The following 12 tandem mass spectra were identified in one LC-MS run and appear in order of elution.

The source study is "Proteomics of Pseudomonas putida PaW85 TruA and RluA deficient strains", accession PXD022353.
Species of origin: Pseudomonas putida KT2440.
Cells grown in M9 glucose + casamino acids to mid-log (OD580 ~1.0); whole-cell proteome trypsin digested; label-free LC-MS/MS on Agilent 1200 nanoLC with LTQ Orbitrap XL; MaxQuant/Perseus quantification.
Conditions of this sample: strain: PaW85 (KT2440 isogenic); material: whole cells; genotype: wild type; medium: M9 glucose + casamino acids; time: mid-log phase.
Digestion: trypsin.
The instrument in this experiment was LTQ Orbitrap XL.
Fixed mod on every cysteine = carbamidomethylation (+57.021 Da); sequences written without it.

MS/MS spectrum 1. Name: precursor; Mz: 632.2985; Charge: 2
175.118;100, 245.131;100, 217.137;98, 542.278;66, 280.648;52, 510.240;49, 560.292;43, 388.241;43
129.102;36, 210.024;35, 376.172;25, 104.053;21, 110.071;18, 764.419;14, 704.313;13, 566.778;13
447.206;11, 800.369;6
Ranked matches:
#1 MLMAAADGDGRR 99%
Formula: C49H86N18O17S2; Explained intensity: 79%; Backbone bonds with an ion: 7 of 11; Measured neutral mass: 1262.582 Da
Assigned peaks: immonium M 104.053 | y1 175.118 | a2 217.137 | b2 245.131 | b3 376.172 | y3 388.241 | b4 447.206 | y10++ 510.240 | y5-H2O 542.278 | y5 560.292 | y11++ 566.778 | b7 704.313 | y8-NH3 800.369

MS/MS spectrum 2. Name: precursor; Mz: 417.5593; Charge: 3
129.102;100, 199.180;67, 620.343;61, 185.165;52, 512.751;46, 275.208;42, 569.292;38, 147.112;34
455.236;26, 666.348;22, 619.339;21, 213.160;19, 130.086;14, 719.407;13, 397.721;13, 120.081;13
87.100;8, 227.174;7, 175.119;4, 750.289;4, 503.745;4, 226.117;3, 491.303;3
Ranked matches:
#1 LLDDKFEDKK 99%
Formula: C56H91N13O19; Explained intensity: 69%; Backbone bonds with an ion: 7 of 9; Measured neutral mass: 1249.656 Da
Assigned peaks: immonium F 120.081 | y1-H2O 129.102 | y1-NH3 130.086 | y1 147.112 | a2 199.180 | b2 227.174 | y2 275.208 | y6++ 397.721 | y7++ 455.236 | y8-H2O++ 503.745 | y8++ 512.751 | y9++ 569.292 | y5 666.348

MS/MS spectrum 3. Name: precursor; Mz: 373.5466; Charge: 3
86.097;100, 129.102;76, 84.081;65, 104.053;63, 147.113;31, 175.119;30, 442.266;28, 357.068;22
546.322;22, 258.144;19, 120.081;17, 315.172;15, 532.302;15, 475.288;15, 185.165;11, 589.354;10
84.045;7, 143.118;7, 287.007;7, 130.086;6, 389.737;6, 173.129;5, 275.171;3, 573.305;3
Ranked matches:
#1 KAELMASIQK 99%
Formula: C48H87N13O15S; Explained intensity: 75%; Backbone bonds with an ion: 5 of 9; Measured neutral mass: 1117.618 Da
Assigned peaks: immonium E-H2O 84.045 | immonium K-NH3 84.081 | immonium L/I 86.097 | immonium M 104.053 | y1-H2O 129.102 | y1-NH3 130.086 | y1 147.113 | y2-NH3 258.144 | y2 275.171 | b4 442.266 | y4 475.288 | y5 546.322 | b5 573.305

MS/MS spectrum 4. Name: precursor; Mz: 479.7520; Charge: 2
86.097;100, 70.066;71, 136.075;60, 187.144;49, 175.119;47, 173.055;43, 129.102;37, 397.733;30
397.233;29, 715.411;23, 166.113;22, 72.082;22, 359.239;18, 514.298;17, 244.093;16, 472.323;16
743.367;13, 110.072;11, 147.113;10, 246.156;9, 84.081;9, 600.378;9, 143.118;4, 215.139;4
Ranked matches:
#1 DGADQIIAR 99%
Formula: C39H67N13O15; Explained intensity: 42%; Backbone bonds with an ion: 7 of 8; Measured neutral mass: 957.489 Da
Assigned peaks: immonium L/I 86.097 | b2 173.055 | y1 175.119 | b3 244.093 | y2 246.156 | y3 359.239 | y4 472.323 | y5 600.378 | y6 715.411

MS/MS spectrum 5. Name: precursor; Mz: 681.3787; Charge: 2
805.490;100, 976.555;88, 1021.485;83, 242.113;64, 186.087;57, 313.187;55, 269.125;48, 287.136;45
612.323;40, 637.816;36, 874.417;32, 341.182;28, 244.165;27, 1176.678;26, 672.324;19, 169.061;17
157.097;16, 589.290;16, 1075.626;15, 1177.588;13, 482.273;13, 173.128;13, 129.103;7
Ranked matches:
#1 GQTVGNPLITHPK 99%
Formula: C60H100N18O18; Explained intensity: 53%; Backbone bonds with an ion: 6 of 12; Measured neutral mass: 1360.743 Da
Assigned peaks: y1-H2O 129.103 | VG internal 157.097 | b2-NH3 169.061 | b2 186.087 | y2 244.165 | b3-H2O 269.125 | b3 287.136 | y4 482.273 | y7 805.490 | y9 976.555 | y10 1075.626 | y11 1176.678
Further peaks fit a co-eluting peptide: SPGVFFDHDRGK (2+), giving b3 242.113 | b4 341.182 | y5 612.323 | y7 874.417 | y8 1021.485

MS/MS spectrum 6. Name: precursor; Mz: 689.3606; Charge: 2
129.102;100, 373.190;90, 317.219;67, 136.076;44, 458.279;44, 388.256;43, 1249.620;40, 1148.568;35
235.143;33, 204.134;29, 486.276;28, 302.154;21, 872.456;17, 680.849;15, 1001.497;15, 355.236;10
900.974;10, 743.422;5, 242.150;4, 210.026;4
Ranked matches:
#1 KTFEEQLQAQR 99%
Formula: C59H96N18O20; Explained intensity: 19%; Backbone bonds with an ion: 5 of 10; Measured neutral mass: 1376.707 Da
Assigned peaks: precursor-NH3++ 680.849 | y6 743.422 | y7 872.456 | y8 1001.497 | y9 1148.568 | y10 1249.620

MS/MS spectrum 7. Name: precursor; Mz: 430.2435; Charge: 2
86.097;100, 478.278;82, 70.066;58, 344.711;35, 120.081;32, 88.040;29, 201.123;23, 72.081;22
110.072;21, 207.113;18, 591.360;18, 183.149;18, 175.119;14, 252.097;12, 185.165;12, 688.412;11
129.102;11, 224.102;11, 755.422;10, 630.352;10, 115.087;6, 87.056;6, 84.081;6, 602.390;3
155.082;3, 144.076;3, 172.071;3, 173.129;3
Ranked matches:
#1 NGPIGFVR 98%
Formula: C39H62N12O10; Explained intensity: 69%; Backbone bonds with an ion: 4 of 7; Measured neutral mass: 858.472 Da
Assigned peaks: immonium P 70.066 | immonium V 72.081 | immonium L/I 86.097 | a1 87.056 | immonium F 120.081 | a2 144.076 | GP internal 155.082 | b2 172.071 | y1 175.119 | b3-NH3 252.097 | y6++ 344.711 | y4 478.278 | y5 591.360 | y6 688.412

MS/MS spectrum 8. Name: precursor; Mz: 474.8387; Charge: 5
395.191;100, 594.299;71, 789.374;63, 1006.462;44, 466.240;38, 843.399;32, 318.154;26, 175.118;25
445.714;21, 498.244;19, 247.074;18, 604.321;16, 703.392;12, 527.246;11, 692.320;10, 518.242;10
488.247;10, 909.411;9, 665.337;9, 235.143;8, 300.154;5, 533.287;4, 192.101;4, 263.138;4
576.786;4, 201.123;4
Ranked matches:
#1 GVYHLTGDYIVVYTPGHGHER 99%
Formula: C108H156N30O31; Explained intensity: 66%; Backbone bonds with an ion: 10 of 20; Measured neutral mass: 2369.157 Da
Assigned peaks: y1 175.118 | VY-CO internal 235.143 | VY internal 263.138 | y5++ 318.154 | y7++ 395.191 | y8++ 445.714 | y4 498.244 | y9-H2O++ 518.242 | y9++ 527.246 | y10++ 576.786 | y6 692.320 | y7 789.374 | b8 843.399 | b9 1006.462

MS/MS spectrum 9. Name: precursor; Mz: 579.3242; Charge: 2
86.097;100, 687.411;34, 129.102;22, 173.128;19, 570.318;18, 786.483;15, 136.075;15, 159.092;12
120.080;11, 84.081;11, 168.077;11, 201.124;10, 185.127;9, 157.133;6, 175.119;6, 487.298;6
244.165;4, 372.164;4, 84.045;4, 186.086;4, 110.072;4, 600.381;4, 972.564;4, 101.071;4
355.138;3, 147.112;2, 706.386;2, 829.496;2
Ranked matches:
#1 QGWVSLLQAR 99%
Formula: C52H84N16O14; Explained intensity: 75%; Backbone bonds with an ion: 6 of 9; Measured neutral mass: 1156.634 Da
Assigned peaks: immonium Q-NH3 84.045 | immonium L/I 86.097 | a1 101.071 | immonium W 159.092 | b2-H2O 168.077 | SL-CO internal 173.128 | y1 175.119 | b2 186.086 | SL internal 201.124 | b3-NH3 355.138 | b3 372.164 | y4 487.298 | precursor-H2O++ 570.318 | y5 600.381 | y6 687.411 | y7 786.483 | y8 972.564

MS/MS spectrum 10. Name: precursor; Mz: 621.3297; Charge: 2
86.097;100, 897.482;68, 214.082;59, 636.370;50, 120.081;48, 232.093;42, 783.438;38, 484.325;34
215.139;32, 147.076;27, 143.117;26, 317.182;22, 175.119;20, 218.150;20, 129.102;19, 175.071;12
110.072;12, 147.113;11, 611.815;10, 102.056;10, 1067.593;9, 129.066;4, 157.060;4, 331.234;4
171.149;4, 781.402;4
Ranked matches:
#1 SSGLNFSFALAK 99%
Formula: C57H88N14O17; Explained intensity: 74%; Backbone bonds with an ion: 8 of 11; Measured neutral mass: 1240.645 Da
Assigned peaks: immonium L/I 86.097 | immonium F 120.081 | y1-H2O 129.102 | a2 147.076 | y1 147.113 | b2-H2O 157.060 | b2 175.071 | b3-H2O 214.082 | y2 218.150 | b3 232.093 | y3 331.234 | y6 636.370 | y7 783.438 | y8 897.482 | y10 1067.593

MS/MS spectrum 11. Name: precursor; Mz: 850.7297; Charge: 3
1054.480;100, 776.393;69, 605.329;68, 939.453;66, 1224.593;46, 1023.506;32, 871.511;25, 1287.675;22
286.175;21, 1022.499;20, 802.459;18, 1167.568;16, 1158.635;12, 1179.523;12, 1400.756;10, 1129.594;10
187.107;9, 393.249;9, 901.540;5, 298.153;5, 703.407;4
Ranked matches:
#1 WKQANMGFTDFGLDYGNPDFVK 90%
Formula: C118H164N28O34S; Explained intensity: 67%; Backbone bonds with an ion: 8 of 21; Measured neutral mass: 2549.167 Da
Assigned peaks: b2-NH3 298.153 | y3 393.249 | y5 605.329 | y7 776.393 | y8 939.453 | y9 1054.480 | y10 1167.568 | b10 1179.523 | y11 1224.593

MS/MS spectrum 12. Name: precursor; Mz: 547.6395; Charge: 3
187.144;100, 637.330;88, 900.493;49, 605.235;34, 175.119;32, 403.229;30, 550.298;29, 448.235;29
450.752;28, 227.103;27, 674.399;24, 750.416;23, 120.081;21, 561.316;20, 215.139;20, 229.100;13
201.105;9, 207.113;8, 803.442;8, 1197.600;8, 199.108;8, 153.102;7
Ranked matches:
#1 EAGVTLAVPELLAAMR 90%
Formula: C72H125N19O22S; Explained intensity: 31%; Backbone bonds with an ion: 6 of 15; Measured neutral mass: 1639.897 Da
Assigned peaks: y1 175.119 | y4 448.235 | y8++ 450.752 | y5 561.316 | y6 674.399 | y7 803.442 | y8 900.493
Further peaks fit a co-eluting peptide: TLPMFNDALSFVER (3+), giving b2 215.139 | y3 403.229 | y4 550.298 | y5 637.330 | y6 750.416